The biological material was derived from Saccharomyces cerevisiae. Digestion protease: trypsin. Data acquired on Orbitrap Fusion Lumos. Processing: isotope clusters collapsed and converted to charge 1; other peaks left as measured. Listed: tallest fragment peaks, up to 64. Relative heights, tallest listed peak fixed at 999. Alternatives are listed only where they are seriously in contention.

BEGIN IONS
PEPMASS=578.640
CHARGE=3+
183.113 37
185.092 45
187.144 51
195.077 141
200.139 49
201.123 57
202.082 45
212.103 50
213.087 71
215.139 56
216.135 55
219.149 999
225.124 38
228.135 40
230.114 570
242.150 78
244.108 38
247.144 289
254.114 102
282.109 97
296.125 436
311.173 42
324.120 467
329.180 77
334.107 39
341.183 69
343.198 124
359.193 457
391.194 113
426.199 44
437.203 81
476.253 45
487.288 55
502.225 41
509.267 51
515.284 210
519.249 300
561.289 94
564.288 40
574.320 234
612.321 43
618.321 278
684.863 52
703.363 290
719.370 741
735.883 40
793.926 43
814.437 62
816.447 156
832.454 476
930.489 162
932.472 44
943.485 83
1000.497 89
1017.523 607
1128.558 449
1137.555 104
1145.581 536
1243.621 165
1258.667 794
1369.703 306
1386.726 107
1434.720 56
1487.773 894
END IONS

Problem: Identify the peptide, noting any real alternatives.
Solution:
1. FVTQIQSNLESKPDK (confidence 99%)

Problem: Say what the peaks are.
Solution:
m/z 183.113: internal-VT-H2O
m/z 185.092: internal-PD-CO
m/z 200.139: internal-NL-CO
m/z 201.123: internal-VT
m/z 202.082: internal-SN
m/z 212.103: internal-TQ-H2O
m/z 213.087: internal-PD
m/z 216.135: internal-SK
m/z 219.149: a(2)
m/z 228.135: internal-NL
m/z 230.114: internal-TQ
m/z 242.150: internal-QI
m/z 247.144: b(2)
m/z 311.173: internal-VTQ-H2O
m/z 329.180: internal-VTQ
m/z 341.183: y(3)-H2O
m/z 343.198: internal-TQI
m/z 359.193: y(3)
m/z 476.253: b(4)
m/z 487.288: y(4)
m/z 509.267: y(9)++
m/z 564.288: y(10)-H2O++
m/z 574.320: y(5)
m/z 684.863: y(12)-H2O++
m/z 703.363: y(6)
m/z 735.883: y(13)-NH3++
m/z 793.926: y(14)++
m/z 816.447: y(7)
m/z 930.489: y(8)
m/z 1000.497: y(9)-NH3
m/z 1017.523: y(9)
m/z 1128.558: y(10)-NH3
m/z 1145.581: y(10)
m/z 1258.667: y(11)
m/z 1369.703: y(12)-NH3
m/z 1386.726: y(12)
m/z 1487.773: y(13)